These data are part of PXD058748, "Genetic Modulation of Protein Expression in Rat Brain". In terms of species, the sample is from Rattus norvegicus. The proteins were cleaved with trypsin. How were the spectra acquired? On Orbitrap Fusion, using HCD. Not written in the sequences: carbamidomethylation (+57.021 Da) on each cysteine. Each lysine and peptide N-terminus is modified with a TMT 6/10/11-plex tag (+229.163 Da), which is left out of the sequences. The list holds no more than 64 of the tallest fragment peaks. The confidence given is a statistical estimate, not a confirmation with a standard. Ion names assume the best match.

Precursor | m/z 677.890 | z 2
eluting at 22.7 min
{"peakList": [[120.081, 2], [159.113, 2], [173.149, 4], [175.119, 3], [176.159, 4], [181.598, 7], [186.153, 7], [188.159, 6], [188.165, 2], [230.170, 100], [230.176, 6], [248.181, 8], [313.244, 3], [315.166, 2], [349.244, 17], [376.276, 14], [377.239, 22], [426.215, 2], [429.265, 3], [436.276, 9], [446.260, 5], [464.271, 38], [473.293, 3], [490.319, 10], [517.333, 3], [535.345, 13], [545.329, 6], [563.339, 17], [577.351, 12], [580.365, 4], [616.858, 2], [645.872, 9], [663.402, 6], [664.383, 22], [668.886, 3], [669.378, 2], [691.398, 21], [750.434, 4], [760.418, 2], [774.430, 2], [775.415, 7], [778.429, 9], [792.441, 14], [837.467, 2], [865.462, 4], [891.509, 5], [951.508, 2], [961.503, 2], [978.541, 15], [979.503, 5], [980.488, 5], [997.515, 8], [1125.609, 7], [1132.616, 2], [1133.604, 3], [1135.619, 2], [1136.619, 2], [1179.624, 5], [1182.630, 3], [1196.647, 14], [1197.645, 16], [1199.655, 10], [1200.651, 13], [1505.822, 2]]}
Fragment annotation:
y(1)	376.276
y(2)	490.319
y(3)	577.351
y(4)	664.383
y(5)	792.441
y(6)	891.509
y(6) 2+	446.260
y(7)	978.541
b(1)	377.239
b(2)	464.271
b(3)	563.339
b(4)	691.398
b(5)	778.429
b(6)	865.462
b(7)	979.503
y(2)-NH3	473.293
y(5)-H2O	774.430
y(5)-NH3	775.415
b(3)-H2O	545.329
b(5)-H2O	760.418
b(7)-H2O	961.503
a(1)	349.244
a(2)	436.276
a(3)	535.345
a(4)	663.402
a(5)	750.434
a(6)	837.467
a(7)	951.508
precursor-H2O 2+	668.886
precursor-NH3 2+	669.378
SVQ internal	315.166
immonium F	120.081
cleaved tag	230.170
Hits:
1. FSVQSSNK	99%
Mods: only the fixed ones | Formula: C54[13C]8H101N13[15N]2O18 | Theoretical neutral mass: 1353.7658 Da | Share of listed intensity explained: 71% | Order not shown by the fragments: none